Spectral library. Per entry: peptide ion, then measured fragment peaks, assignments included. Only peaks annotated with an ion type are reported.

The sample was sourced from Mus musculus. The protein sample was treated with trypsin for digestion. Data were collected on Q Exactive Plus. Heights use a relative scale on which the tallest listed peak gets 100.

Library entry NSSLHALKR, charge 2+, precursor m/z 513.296
84.081;23[K-NH3 immonium] 86.097;55[L/I immonium] 87.056;18[a1] 110.072;71[H immonium] 112.087;5[R-NH3 immonium]
174.088;27[a2] 175.119;91[y1] 202.082;46[b2] 209.103;10[int(HA)] 271.105;30[b3-H2O]
303.214;12[y2] 312.701;17[y5^2+] 384.186;10[b4-H2O] 409.221;11[int(SLHA)] 412.760;11[y7^2+]
416.298;16[y3] 456.274;16[y8^2+] 487.335;70[y4] 504.289;10[precursor-H2O^2+] 504.783;28[precursor-NH3^2+]
607.369;9[y5-NH3] 610.296;5[b6] 624.394;100[y5] 737.478;32[y6] 824.509;30[y7]
Chance of being right: 0.99